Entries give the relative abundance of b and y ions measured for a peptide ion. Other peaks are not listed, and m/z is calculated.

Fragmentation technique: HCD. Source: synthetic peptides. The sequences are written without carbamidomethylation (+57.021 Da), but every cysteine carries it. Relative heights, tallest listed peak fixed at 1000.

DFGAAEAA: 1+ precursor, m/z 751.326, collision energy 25
(161.09 30) y2
(263.10 20) b2
(290.13 40) y3
(320.12 120) b3
(361.17 170) y4
(391.16 270) b4
(432.21 20) y5
(462.20 550) b5
(489.23 110) y6
(591.24 860) b6
(662.28 1000) b7

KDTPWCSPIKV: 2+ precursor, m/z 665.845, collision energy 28
(118.09 49) y1
(244.13 279) b2
(246.18 820) y2
(345.18 459) b3
(359.27 33) y3
(438.19 33) b7(2+)
(442.23 16) b4
(456.32 164) y4
(486.72 49) b8(2+)
(493.76 82) y8(2+)
(543.35 148) y5
(544.28 98) y9(2+)
(607.31 82) b10(2+)
(628.31 66) b5
(703.38 131) y6
(788.34 115) b6
(875.37 262) b7
(889.46 82) y7
(972.42 49) b8
(986.51 689) y8
(1085.51 1000) b9
(1087.56 262) y9
(1202.59 311) y10
(1213.60 16) b10

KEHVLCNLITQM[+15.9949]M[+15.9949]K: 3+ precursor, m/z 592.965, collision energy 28
(147.11 40) y1
(258.14 10) b2
(285.12 10) y4(2+)
(294.15 30) y2
(335.65 100) y5(2+)
(384.20 80) b6(2+)
(392.19 60) y6(2+)
(395.20 40) b3
(441.22 370) b7(2+)
(494.27 80) b4
(497.76 810) b8(2+)
(554.30 190) b9(2+)
(569.24 90) y4
(585.77 20) y9(2+)
(604.83 50) b10(2+)
(607.36 70) b5
(668.86 20) b11(2+)
(670.29 1000) y5
(742.37 10) b12(2+)
(760.38 20) y12(2+)
(767.39 60) b6
(783.37 530) y6
(881.43 230) b7
(896.46 70) y7
(994.51 260) b8
(1010.50 40) y8
(1107.60 40) b9